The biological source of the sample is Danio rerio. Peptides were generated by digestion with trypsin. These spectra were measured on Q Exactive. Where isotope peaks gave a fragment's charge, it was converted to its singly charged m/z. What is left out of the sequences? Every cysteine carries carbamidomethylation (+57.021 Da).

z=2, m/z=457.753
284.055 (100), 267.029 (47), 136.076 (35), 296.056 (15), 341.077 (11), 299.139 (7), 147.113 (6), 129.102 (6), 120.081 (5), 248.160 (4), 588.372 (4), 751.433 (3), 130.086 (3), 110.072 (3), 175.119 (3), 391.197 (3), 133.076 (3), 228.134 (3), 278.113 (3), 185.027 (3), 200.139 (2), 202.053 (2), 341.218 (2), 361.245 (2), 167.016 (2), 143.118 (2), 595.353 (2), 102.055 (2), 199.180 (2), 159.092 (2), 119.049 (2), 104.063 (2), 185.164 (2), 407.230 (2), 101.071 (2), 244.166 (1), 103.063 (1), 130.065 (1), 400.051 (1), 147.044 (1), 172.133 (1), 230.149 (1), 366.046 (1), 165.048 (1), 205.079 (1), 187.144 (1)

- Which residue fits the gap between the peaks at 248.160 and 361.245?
  Gap 113.085: leucine or isoleucine (L/I), residue mass 113.084.

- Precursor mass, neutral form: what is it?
  M = (m/z − 1.00728) × 2 = 913.491 Da.

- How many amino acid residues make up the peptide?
  7 residues.

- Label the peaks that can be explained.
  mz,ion
147.113,y1 +K
248.160,y2 +T
361.245,y3 +I
588.372,y5 +NL
751.433,y6 +Y
129.102,y1-H2O
130.086,y1-NH3
230.149,y2-H2O
299.139,a2
341.218,internal-NLI
391.197,internal-YNL
136.076,imm Y

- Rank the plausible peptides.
  YYNLITK (99%)

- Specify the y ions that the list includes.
  y1, y2, y3, y5 and y6.

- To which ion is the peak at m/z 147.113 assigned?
  m/z 147.113 corresponds to y1, i.e. the last residue (K), charge 1+.

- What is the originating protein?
  Endoplasmic reticulum protein SC65 (p3h4, A0A0R4INE3), residues 356 to 362.

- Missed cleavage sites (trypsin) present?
  None were missed.